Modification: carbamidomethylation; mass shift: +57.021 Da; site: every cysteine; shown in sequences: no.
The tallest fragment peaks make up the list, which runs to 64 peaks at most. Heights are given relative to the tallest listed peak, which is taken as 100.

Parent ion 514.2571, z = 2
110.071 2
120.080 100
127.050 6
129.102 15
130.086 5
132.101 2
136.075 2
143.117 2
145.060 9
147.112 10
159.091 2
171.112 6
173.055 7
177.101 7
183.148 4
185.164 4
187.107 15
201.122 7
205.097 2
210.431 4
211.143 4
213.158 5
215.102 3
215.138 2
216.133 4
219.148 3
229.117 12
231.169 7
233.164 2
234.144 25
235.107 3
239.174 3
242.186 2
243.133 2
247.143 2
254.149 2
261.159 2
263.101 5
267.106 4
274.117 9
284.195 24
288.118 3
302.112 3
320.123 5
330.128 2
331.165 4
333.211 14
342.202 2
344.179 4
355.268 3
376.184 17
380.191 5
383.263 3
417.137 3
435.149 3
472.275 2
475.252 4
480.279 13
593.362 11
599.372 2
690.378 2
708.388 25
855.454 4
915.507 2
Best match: DGFDLFVSK
How sure: 99%
Other contenders: n/a
Matched intensity: 72%
Bond coverage: 7 of 8
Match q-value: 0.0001
Protein match: Uncharacterized protein LOC116288635 (LOC116288635, A0A6P8H4P1)
Position in protein: 87-95
Termini: one end was not made by the enzyme
Residues the ladder does not order: D1-G2
Peak annotations: 120.080 imm F | 129.102 y1-H2O+ | 130.086 y1-NH3+ | 145.060 a2+ | 147.112 y1+ | 173.055 b2+ | 177.101 internal GF-CO | 187.107 internal VS | 201.122 internal DL-CO | 205.097 internal GF | 216.133 y2-H2O+ | 219.148 internal FV-CO | 229.117 internal DL | 233.164 internal LF-CO | 234.144 y2+ | 235.107 internal FD-CO | 247.143 internal FV | 261.159 internal LF | 263.101 internal FD | 302.112 b3-H2O+ | 320.123 b3+ | 333.211 y3+ | 376.184 internal FDL | 417.137 b4-H2O+ | 435.149 b4+ | 475.252 internal DLFV | 480.279 y4+ | 593.362 y5+ | 690.378 y6-H2O+ | 708.388 y6+ | 855.454 y7+

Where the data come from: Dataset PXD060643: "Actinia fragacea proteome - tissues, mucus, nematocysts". Sample source (organism): Actinia fragacea. Sample details: extract: SDT buffer protein extract, trypsin digest. The digest was prepared with trypsin. Data were collected with HCD fragmentation on Q Exactive HF.